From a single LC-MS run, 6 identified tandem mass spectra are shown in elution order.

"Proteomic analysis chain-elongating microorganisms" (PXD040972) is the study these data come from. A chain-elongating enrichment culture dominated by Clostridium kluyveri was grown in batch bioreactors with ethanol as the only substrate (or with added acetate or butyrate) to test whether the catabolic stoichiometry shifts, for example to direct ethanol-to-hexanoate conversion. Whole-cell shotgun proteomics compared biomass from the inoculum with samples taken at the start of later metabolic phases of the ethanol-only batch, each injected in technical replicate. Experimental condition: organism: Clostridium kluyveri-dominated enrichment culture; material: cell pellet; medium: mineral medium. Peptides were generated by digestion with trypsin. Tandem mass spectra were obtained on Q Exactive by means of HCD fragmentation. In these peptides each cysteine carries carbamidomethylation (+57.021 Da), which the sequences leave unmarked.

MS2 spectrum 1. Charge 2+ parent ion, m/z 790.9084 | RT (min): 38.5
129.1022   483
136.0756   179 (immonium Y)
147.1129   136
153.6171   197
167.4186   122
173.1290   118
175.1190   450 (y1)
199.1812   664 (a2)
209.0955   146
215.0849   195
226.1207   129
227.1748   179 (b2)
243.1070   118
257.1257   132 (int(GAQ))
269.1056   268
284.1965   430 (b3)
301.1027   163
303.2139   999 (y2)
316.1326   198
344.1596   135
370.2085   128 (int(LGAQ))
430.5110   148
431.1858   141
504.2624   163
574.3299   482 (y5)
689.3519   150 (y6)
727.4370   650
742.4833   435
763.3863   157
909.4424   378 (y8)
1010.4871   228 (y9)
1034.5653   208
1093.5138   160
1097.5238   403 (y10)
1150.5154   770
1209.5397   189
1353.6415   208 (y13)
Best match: ILGAQSTGYDGVDKR picked at isotope +1, probability 0.99
Molecular formula: C67H110N20O24
Theoretical neutral mass: 1578.8002 Da
Measured neutral mass: 1579.802 Da (M+1 peak)

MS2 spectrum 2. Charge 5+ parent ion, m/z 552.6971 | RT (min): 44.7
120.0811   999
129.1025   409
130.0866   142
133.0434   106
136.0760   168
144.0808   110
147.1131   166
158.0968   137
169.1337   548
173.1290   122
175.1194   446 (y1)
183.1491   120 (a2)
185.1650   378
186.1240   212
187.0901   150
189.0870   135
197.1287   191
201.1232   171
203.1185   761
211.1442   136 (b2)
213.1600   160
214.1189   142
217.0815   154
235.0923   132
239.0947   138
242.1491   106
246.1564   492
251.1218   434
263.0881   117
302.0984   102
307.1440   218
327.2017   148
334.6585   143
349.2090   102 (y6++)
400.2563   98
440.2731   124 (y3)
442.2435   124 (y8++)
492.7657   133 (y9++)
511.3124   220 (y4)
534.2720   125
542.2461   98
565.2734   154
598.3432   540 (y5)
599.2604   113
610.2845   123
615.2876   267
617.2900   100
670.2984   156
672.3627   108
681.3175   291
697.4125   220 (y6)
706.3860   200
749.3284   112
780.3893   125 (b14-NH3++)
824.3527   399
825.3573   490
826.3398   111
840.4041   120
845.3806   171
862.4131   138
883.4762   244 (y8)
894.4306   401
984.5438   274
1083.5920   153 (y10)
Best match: IPVSEEQVNVDKHTVVTGEVSAHKR picked at isotope +1, probability 0.85
Molecular formula: C118H196N36O40
Theoretical neutral mass: 2757.4410 Da
Measured neutral mass: 2758.449 Da (M+1 peak)

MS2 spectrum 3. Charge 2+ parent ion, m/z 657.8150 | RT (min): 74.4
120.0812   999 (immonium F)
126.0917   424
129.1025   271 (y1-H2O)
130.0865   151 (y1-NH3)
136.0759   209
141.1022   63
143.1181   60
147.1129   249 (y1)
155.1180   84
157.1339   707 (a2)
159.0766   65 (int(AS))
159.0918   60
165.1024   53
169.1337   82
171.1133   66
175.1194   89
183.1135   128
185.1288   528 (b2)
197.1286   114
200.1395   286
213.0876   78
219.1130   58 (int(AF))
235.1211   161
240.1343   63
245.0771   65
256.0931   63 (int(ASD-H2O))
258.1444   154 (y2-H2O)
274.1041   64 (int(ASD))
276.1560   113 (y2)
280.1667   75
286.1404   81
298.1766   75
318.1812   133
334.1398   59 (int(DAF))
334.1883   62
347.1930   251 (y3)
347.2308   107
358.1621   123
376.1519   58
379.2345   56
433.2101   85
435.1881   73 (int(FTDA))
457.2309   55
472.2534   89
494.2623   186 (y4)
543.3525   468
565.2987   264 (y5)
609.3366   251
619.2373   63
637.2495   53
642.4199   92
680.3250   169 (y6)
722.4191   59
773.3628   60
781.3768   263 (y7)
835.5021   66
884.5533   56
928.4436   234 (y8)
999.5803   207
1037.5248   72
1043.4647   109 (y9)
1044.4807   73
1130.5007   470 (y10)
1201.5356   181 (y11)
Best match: IASDFTDAFAEK, probability 0.99
Molecular formula: C59H87N13O21
Theoretical neutral mass: 1313.6139 Da
Measured neutral mass: 1313.615 Da

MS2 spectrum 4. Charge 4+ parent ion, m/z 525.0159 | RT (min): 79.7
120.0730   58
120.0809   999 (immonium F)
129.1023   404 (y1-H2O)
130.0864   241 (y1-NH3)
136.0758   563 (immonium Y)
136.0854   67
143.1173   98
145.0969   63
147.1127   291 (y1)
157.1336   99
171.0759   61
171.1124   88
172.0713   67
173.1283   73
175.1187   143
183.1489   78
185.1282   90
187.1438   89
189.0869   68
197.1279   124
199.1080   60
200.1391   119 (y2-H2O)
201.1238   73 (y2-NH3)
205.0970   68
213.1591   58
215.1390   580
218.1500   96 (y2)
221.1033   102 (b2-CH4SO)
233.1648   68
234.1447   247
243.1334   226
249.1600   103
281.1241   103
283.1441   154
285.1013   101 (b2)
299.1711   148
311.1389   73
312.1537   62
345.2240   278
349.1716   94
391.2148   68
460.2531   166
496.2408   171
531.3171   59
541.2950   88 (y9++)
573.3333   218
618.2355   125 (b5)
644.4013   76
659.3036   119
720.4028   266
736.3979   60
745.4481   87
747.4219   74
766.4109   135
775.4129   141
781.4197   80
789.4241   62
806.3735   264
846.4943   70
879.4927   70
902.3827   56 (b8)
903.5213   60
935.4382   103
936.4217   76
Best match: M(+15.99)HFGELGNLGYLRPNYAK picked at isotope +1, probability 0.90
Molecular formula: C95H142N26O26S
Theoretical neutral mass: 2095.0309 Da
Measured neutral mass: 2096.034 Da (M+1 peak)

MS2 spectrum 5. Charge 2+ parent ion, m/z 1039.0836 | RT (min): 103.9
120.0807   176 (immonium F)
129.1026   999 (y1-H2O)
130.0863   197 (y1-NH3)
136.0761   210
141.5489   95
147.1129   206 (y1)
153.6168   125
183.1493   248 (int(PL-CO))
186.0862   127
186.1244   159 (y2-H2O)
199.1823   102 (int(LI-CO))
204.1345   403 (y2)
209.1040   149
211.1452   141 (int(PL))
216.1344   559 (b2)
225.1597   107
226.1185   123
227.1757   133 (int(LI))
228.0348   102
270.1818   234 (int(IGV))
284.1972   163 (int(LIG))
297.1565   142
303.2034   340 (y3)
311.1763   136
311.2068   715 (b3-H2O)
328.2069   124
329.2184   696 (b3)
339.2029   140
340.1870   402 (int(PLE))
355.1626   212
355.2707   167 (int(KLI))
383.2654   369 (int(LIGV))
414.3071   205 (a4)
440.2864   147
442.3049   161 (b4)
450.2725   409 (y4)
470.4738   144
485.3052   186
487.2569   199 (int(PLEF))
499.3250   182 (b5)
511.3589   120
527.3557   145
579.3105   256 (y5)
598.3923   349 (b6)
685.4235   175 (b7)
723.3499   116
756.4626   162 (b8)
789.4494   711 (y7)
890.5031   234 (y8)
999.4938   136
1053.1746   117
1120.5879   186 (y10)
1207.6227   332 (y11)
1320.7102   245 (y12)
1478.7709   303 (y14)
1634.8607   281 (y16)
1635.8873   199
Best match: SKLIGVSALSTETPLEFVGK picked at isotope +1, probability 0.99
Molecular formula: C94H158N22O30
Theoretical neutral mass: 2075.1514 Da
Measured neutral mass: 2076.153 Da (M+1 peak)

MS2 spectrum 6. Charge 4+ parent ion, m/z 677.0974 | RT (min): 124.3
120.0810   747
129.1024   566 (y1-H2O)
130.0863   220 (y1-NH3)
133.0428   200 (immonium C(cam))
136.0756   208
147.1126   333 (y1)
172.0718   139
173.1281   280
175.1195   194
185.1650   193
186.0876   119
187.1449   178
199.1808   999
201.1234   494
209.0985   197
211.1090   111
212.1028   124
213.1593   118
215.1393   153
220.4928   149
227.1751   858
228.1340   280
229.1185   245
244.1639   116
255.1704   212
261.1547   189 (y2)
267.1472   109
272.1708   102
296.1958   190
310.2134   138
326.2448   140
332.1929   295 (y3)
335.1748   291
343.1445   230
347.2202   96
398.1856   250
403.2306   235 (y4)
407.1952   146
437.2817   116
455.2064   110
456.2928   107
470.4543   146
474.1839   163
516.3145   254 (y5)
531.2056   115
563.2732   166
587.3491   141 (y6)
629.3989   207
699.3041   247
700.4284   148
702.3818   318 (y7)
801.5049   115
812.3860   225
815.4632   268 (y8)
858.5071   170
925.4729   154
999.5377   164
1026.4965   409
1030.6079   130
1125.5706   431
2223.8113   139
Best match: VSCGDSIILGNACGASLTLLDALAANK picked at isotope +1, probability 0.85
Molecular formula: C113H194N32O40S2
Theoretical neutral mass: 2703.3572 Da
Measured neutral mass: 2704.360 Da (M+1 peak)